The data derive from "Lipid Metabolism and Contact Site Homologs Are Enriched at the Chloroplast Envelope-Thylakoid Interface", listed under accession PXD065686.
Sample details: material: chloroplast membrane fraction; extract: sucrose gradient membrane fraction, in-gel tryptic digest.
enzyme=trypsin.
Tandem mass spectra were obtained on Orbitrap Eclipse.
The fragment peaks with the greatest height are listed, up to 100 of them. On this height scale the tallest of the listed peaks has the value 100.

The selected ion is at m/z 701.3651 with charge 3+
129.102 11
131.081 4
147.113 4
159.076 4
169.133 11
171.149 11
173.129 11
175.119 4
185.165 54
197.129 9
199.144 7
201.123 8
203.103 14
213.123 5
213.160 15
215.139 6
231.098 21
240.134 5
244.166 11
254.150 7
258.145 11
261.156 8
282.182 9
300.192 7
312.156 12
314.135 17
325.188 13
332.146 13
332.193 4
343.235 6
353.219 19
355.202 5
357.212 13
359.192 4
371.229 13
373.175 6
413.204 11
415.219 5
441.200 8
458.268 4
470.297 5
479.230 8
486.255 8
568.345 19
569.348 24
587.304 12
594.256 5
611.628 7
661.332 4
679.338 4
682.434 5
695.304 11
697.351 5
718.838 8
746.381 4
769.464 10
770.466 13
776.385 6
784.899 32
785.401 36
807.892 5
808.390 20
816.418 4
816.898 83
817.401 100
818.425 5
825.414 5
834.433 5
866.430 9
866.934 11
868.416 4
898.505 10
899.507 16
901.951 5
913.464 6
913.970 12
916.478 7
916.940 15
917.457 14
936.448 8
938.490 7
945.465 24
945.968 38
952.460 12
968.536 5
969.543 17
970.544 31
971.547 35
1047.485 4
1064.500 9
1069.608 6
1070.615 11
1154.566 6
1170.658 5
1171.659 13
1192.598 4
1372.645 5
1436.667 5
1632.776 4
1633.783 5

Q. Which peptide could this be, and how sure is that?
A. VISAVPVDEKQQLTDM(+15.99)ANK
Assignment confidence: almost certain, 99%

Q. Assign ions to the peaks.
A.
129.102,y1-H2O
131.081,y2 2+
147.113,y1
185.165,a2
213.160,b2
240.134,internal SAV-H2O
258.145,internal SAV
261.156,y2
282.182,b3-H2O
300.192,b3
312.156,internal PVD
332.193,y3
343.235,a4
353.219,b4-H2O
371.229,b4
373.175,internal DEK
441.200,internal PVDE
470.297,b5
479.230,y4
594.256,y5
695.304,y6
697.351,internal PVDEKQ
718.838,y12 2+
784.899,y14-CH4SO 2+
785.401,y14-CH4SO 2+ isotope
807.892,y14-H2O 2+
808.390,y7
816.898,y14 2+
817.401,y14 2+ isotope
834.433,y15-CH4SO 2+
866.430,y15 2+
866.934,y15 2+ isotope
901.951,y16 2+
913.464,y17-CH4SO 2+
913.970,y17-CH4SO 2+ isotope
936.448,y8
945.465,y17 2+
945.968,y17 2+ isotope
1047.485,y9-NH3
1064.500,y9
1192.598,y10
1436.667,y12
1632.776,y14
1633.783,y14 isotope

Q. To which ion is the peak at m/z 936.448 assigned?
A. Ion: y8. m/z: 936.448. Corresponds to the last 8 residues (QLTDMANK), charge 1+.

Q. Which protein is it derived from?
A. Uncharacterized protein (KIW84_057006, A0A9D5AHJ7, Pisum sativum), residues 167 to 185.